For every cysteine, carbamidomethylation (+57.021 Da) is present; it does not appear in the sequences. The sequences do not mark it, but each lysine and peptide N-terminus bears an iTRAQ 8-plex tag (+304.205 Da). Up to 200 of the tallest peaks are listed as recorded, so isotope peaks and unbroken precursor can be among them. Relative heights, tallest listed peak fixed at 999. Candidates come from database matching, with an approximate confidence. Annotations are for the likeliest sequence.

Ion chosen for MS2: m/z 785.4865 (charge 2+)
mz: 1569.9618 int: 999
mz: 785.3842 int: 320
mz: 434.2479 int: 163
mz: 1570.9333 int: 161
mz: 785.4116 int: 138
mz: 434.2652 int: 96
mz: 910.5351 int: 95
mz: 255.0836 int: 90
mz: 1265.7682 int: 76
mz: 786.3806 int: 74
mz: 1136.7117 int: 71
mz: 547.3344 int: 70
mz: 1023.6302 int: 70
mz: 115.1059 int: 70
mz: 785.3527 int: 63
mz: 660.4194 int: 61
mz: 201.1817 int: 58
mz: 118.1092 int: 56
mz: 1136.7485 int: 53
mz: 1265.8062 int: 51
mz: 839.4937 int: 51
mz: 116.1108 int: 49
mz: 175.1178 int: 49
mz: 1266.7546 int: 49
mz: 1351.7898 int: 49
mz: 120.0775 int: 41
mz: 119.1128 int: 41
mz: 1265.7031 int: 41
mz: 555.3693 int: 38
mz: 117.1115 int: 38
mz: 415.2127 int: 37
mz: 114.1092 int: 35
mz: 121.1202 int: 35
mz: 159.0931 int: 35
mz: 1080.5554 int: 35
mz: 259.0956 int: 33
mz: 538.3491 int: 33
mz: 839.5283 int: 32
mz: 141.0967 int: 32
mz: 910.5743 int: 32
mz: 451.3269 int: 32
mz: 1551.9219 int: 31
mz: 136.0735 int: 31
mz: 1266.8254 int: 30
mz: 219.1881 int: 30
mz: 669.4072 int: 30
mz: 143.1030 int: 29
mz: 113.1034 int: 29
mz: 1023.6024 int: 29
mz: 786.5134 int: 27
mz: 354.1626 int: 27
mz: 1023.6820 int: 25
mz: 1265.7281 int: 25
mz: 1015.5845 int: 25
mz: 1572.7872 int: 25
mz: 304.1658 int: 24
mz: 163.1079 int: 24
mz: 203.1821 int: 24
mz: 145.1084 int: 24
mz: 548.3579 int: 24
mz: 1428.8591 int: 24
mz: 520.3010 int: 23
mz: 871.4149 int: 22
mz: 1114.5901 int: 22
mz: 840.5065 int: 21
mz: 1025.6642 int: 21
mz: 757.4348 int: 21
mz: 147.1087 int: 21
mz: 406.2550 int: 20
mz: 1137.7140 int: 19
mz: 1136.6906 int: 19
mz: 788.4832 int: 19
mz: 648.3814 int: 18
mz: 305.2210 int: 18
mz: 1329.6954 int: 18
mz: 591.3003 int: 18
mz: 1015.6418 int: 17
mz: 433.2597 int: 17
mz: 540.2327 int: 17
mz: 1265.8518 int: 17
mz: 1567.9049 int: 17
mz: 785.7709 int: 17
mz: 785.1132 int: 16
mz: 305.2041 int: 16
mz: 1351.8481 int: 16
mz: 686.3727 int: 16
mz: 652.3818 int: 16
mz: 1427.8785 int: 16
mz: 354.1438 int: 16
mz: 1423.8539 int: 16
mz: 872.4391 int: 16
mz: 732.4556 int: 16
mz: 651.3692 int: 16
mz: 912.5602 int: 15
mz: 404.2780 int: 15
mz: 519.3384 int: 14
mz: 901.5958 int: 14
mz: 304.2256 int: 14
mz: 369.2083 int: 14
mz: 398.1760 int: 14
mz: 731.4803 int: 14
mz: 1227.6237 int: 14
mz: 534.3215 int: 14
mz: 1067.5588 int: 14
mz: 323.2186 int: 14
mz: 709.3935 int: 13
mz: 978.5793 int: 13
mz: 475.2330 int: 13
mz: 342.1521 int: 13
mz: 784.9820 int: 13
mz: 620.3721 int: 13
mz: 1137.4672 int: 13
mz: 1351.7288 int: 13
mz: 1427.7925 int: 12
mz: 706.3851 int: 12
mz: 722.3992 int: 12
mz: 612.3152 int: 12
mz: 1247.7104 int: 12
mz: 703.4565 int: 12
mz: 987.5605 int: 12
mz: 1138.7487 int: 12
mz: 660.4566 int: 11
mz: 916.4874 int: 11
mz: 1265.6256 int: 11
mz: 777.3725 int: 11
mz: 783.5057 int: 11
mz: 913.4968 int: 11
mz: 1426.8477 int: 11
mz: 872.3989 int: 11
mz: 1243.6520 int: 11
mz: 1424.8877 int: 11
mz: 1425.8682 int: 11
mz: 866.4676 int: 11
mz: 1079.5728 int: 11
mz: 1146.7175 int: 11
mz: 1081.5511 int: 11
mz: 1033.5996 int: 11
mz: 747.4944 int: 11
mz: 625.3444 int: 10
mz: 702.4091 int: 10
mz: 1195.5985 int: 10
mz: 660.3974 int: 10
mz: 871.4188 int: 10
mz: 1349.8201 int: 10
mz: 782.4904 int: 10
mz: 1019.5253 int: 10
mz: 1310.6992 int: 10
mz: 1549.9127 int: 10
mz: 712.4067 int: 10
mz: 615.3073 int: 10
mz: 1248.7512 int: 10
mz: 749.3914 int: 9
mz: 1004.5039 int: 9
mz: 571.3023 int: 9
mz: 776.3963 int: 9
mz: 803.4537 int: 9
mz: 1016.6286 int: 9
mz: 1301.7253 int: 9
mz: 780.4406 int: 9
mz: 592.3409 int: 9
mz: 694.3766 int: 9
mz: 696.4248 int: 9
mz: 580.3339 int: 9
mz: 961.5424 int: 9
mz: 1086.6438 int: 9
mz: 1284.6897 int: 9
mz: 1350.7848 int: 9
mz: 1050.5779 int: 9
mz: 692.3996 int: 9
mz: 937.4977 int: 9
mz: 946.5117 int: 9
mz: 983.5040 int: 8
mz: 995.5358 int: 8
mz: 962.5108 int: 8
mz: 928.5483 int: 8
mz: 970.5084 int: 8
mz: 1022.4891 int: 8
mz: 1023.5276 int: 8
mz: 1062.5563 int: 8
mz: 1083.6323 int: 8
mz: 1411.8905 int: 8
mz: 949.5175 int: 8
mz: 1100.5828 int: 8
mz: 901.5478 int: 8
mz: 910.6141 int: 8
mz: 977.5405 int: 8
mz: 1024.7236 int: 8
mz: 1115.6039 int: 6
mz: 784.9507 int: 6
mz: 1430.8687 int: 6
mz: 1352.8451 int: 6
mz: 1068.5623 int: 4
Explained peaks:
m/z 175.1178: y(1) +R
m/z 555.3693: y(5)
m/z 669.4072: y(6) +N
m/z 782.4904: y(7) +L
m/z 839.4937: y(8) +G
m/z 910.5351: y(9) +A
m/z 1023.6302: y(10) +I
m/z 1136.7117: y(11) +I
m/z 434.2479: b(1) +E
m/z 547.3344: b(2) +I
m/z 660.4194: b(3) +I
m/z 788.4832: b(5) +AG
m/z 901.5478: b(6) +L
m/z 1015.5845: b(7) +N
m/z 652.3818: y(6)-NH3
m/z 1265.7281: b(10)-NH3
m/z 406.2550: a(1)
m/z 519.3384: a(2)
m/z 1569.9618: parent
m/z 113.1034: tag reporter
m/z 114.1092: tag reporter
m/z 115.1059: tag reporter
m/z 116.1108: tag reporter
m/z 117.1115: tag reporter
m/z 118.1092: tag reporter
m/z 119.1128: tag reporter
m/z 121.1202: tag reporter
m/z 1137.7140: y(11) isotope
Shortlist:
1. EIIAGLNPGLIR, 99%
Formula: C64[13C]7H124N19[15N]O19 | Mass error: +1.8 ppm | Cleavages seen: 8 of 11 | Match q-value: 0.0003 | Order not fixed by the main ion series: P8-I11

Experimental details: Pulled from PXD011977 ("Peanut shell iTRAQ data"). The specimen is from Arachis hypogaea. Conditions of this sample: run type: fraction series; material: shell; extract: high-pH reversed-phase peptide fraction; itraq channels: mixed treatment conditions. The digesting enzyme was trypsin. Acquisition instrument: TripleTOF 5600.